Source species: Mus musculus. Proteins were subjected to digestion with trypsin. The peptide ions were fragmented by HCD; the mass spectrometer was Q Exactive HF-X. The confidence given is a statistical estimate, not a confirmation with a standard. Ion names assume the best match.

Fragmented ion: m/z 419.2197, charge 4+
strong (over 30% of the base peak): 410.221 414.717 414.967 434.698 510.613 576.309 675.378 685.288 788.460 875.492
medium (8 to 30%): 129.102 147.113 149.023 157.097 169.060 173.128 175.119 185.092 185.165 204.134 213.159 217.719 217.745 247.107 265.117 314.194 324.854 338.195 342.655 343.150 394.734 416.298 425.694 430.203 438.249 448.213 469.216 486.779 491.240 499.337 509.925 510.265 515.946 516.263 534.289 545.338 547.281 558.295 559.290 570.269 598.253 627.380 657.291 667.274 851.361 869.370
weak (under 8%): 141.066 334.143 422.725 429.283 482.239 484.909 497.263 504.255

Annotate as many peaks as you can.
- y1 +K, 147.113
- y2 +G, 204.134
- y5 +SRE, 576.309
- y6 +V, 675.378
- y6^2, 338.195
- y7 +L, 788.460
- y7^2, 394.734
- y8 +S, 875.492
- y8^2, 438.249
- y9^2 +P, 486.779
- y9^3, 324.854
- b15^3, 509.925
- y1-18, 129.102
- y5-18, 558.295
- y5-17, 559.290
- b2-17, 169.060
- b5-17, 469.216
- b6-17, 598.253
- b7-17, 685.288
- b7-18^2, 342.655
- b7-17^2, 343.150
- b9-17, 869.370
- b9-18^2, 434.698
- b10-18^2, 491.240
- parent-18^4, 414.717
- parent-17^4, 414.967
- internal SP-28, 157.097
- internal SP, 185.092
- internal LV-28, 185.165
- internal LV, 213.159
- internal SGRE, 430.203

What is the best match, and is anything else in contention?
* QGSGRESPSLVSREGK: confident

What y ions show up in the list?
y1, y2, y5, y6, y7, y8 and y9.

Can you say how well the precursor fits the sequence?
That is an error of +0.3 ppm, since the calculated m/z is 419.2196.